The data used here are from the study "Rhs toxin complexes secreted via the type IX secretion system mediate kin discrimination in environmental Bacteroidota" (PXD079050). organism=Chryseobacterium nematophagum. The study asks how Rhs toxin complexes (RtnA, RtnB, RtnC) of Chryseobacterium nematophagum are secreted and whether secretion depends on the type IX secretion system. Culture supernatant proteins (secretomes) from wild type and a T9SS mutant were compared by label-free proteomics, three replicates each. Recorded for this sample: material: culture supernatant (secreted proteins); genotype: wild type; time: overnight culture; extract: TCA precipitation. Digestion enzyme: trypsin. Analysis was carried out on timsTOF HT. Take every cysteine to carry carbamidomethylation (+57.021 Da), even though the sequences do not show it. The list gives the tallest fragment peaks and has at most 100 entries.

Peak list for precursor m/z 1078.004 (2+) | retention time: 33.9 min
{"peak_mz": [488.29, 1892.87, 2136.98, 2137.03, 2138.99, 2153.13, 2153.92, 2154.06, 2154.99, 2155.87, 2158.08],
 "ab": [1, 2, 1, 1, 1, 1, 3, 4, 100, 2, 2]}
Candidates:
* FDNQKTDADQIFEDNNIK	0.60
Fragment matches:
mz,ion
488.29,y4
1892.87,y16
2154.99,parent